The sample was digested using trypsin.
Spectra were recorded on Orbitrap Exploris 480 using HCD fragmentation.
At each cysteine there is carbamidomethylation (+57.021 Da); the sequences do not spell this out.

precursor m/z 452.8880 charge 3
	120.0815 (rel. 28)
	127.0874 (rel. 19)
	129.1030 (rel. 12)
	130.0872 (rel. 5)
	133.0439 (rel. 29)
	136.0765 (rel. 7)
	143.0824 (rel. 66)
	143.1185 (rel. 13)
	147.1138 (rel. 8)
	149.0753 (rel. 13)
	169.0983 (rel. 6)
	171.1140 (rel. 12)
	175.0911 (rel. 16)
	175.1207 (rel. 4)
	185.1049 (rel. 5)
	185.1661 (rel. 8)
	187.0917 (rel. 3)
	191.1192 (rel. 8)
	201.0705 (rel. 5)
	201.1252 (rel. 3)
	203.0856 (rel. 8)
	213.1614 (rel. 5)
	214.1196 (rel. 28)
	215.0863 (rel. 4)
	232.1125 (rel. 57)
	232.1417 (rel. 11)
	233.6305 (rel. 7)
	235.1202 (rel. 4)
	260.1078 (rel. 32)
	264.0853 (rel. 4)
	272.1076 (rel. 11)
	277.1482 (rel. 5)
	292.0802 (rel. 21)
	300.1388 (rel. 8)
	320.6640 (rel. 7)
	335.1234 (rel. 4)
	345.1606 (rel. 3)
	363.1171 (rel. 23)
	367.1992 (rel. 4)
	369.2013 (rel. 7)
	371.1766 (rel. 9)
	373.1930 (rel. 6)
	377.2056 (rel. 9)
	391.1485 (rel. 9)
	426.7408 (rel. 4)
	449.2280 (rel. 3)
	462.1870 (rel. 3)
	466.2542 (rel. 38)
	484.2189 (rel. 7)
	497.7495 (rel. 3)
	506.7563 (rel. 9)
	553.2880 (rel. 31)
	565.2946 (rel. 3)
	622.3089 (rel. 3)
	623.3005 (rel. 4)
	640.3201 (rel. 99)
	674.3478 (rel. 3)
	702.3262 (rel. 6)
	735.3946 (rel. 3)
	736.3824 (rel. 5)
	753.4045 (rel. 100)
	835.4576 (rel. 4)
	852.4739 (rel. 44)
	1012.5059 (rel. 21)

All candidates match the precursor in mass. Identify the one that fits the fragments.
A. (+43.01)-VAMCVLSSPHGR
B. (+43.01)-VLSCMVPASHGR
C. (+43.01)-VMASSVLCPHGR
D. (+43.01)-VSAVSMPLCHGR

The answer is (+43.01)-VAMCVLSSPHGR, option A. Matched b and y ions per candidate: 19 for A, 5 for B, 10 for C and 5 for D.

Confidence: 85%
Annotated peaks: 133.04 [immonium C(cam)], 143.08 [b1], 175.09 [AM-CO internal], 175.12 [y1], 185.10 [y3²⁺], 185.17 [VL-CO internal], 201.13 [LS internal], 203.09 [AM internal], 213.16 [VL internal], 214.12 [b2], 232.11 [CV-CO internal], 232.14 [y2], 233.63 [y4²⁺], 235.12 [PH internal], 260.11 [CV internal], 264.09 [MC-CO internal], 277.15 [y5²⁺], 292.08 [MC internal], 320.66 [y6²⁺], 345.16 [b3], 363.12 [AMC internal], 369.20 [y3], 373.19 [CVL internal], 377.21 [y7²⁺], 391.15 [MCV internal], 426.74 [y8²⁺], 449.23 [y4-NH3], 462.19 [AMCV internal], 466.25 [y4], 497.75 [y9-H2O²⁺], 506.76 [y9²⁺], 553.29 [y5], 622.31 [y6-H2O], 640.32 [y6], 735.39 [y7-H2O], 736.38 [y7-NH3], 753.40 [y7], 852.47 [y8], 1012.51 [y9]